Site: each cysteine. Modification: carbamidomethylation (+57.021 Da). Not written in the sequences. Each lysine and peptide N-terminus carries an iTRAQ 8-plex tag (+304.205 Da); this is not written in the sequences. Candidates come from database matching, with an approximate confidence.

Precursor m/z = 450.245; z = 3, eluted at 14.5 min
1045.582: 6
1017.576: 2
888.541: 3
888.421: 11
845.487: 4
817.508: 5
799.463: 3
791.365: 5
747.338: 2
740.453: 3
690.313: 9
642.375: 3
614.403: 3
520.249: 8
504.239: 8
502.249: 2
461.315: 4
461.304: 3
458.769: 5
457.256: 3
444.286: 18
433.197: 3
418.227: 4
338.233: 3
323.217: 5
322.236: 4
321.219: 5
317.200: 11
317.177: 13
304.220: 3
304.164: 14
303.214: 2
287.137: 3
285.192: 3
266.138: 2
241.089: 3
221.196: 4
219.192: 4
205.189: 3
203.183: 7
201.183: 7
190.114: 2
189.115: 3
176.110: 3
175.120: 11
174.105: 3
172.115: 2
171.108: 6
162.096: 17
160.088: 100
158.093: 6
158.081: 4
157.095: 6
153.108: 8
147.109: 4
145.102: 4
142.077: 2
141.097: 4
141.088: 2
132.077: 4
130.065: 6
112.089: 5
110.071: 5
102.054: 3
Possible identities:
- RPTWAEER: 99%
Molecular formula: C52[13C]7H93N18[15N]O17
Bonds covered: 7 of 7
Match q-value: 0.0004
Protein: Protein LSM14 homolog A (Lsm14a, Q8K2F8)
Location: 381-388
Protein's organism: Mus musculus
Neutral mass: 1347.713 Da
Residues whose order the peaks leave open: none
Peak labels:
1045.582: 6 [b6]
1017.576: 2 [a6]
888.541: 3 [n/a]
888.421: 11 [y7]
845.487: 4 [b4]
817.508: 5 [n/a]
799.463: 3 [n/a]
791.365: 5 [y6]
747.338: 2 [n/a]
740.453: 3 [n/a]
690.313: 9 [y5]
642.375: 3 [b3-NH3]
614.403: 3 [n/a]
520.249: 8 [n/a]
504.239: 8 [y4]
502.249: 2 [n/a]
461.315: 4 [b1]
461.304: 3 [n/a]
458.769: 5 [b5++]
457.256: 3 [n/a]
444.286: 18 [n/a]
433.197: 3 [y3]
418.227: 4 [n/a]
338.233: 3 [n/a]
323.217: 5 [n/a]
322.236: 4 [n/a]
321.219: 5 [n/a]
317.200: 11 [n/a]
317.177: 13 [n/a]
304.220: 3 [n/a]
304.164: 14 [y2]
303.214: 2 [n/a]
287.137: 3 [y2-NH3]
285.192: 3 [n/a]
266.138: 2 [n/a]
241.089: 3 [n/a]
221.196: 4 [n/a]
219.192: 4 [n/a]
205.189: 3 [n/a]
203.183: 7 [n/a]
201.183: 7 [n/a]
190.114: 2 [n/a]
189.115: 3 [n/a]
176.110: 3 [n/a]
175.120: 11 [y1]
174.105: 3 [n/a]
172.115: 2 [n/a]
171.108: 6 [n/a]
162.096: 17 [n/a]
160.088: 100 [n/a]
158.093: 6 [y1-NH3]
158.081: 4 [n/a]
157.095: 6 [n/a]
153.108: 8 [n/a]
147.109: 4 [n/a]
145.102: 4 [n/a]
142.077: 2 [n/a]
141.097: 4 [n/a]
141.088: 2 [n/a]
132.077: 4 [n/a]
130.065: 6 [n/a]
112.089: 5 [n/a]
110.071: 5 [n/a]
102.054: 3 [immonium E]

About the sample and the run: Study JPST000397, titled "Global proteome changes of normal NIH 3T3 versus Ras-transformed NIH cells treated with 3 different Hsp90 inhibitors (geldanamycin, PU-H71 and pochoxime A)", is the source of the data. The origin of the sample is Mus musculus. Recorded for this sample: material: cultured fibroblast cells; time: 24 h treatment; medium: DMEM with 10% fetal bovine serum; mixed in run: normal NIH-3T3 and Ras-transformed NIH-3T3 cells treated with vehicle (DMSO), geldanamycin, PU-H71 or pochoxime A. Digestion of the proteins employed trypsin. The experiment used TripleTOF 5600 as its mass spectrometer.